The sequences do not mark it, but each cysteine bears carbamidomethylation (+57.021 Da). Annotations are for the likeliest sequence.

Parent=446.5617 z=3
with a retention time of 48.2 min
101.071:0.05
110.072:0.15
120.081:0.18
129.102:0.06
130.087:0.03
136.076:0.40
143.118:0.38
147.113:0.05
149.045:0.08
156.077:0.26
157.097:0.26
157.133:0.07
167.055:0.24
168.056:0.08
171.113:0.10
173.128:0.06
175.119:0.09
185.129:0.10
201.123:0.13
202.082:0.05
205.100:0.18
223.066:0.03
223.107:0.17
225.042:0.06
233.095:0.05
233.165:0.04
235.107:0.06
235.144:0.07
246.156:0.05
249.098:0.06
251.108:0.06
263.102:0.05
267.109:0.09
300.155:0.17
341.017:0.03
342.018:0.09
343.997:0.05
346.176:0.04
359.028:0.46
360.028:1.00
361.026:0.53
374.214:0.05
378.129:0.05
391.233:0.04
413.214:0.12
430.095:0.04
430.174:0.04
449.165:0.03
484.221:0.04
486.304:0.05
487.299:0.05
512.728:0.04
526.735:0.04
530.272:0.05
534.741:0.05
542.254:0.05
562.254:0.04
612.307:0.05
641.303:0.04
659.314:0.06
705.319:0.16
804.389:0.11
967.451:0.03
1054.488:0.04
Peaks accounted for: 147.113 is y_1, 413.214 is y_3, 542.254 is y_4, 705.319 is y_5, 804.389 is y_6, 967.451 is y_7, 1054.488 is y_8, 171.113 is b_2, 129.102 is y_1-H2O, 130.087 is y_1-NH3, 143.118 is a_2, 430.174 is YEH internal, 110.072 is imm. H, 136.076 is imm. Y
Rank 1: AVLSYVYEHEK
Confidence: very strong, 99%
Mods: none
Formula: C62H92N14O19
Share of listed intensity explained: 23%
Cleavages seen: 8 of 10
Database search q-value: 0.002
Observed mass: 1336.663 Da
Specificity: one end was not made by the enzyme
Residues whose order the peaks leave open: A1-V2, H9-E10

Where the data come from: Digested with trypsin. The peptide ions were fragmented by HCD; the mass spectrometer was Q Exactive HF.